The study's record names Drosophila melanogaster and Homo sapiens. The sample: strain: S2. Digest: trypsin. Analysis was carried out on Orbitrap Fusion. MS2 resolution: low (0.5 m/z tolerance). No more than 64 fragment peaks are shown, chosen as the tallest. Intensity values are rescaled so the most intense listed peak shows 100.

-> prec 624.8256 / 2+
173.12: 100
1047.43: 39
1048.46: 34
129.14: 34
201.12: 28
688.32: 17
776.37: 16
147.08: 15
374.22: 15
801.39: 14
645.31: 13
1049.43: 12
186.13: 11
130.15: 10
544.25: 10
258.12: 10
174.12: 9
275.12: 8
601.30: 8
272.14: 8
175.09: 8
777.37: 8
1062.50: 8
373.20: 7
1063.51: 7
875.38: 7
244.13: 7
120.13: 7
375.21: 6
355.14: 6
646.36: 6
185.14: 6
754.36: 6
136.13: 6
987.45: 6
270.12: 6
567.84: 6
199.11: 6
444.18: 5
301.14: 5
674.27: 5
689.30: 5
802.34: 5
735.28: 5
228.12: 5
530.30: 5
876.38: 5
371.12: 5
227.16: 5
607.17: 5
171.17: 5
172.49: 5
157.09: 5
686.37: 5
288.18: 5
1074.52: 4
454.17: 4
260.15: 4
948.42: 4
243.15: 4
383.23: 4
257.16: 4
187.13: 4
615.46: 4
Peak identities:
y2 +LR: 288.18
y4 +LE: 530.30
y5 +A: 601.30
y6 +S: 688.32
y7 +L: 801.39
y9 +GE: 987.45
y2-H2O: 270.12
b3-H2O: 244.13
b4-H2O: 301.14
a2: 147.08
y6 isotope: 689.30
y7 isotope: 802.34
Proposed peptides:
* SSSGELSALELR (confidence 0.90)
Calculated monoisotopic mass: 1247.6357 Da; Mass error: +0.7 ppm; Matched intensity: 15%; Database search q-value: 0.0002; Species: Drosophila melanogaster; Order taken from the database: G4-E5, L9-E10, L11-R12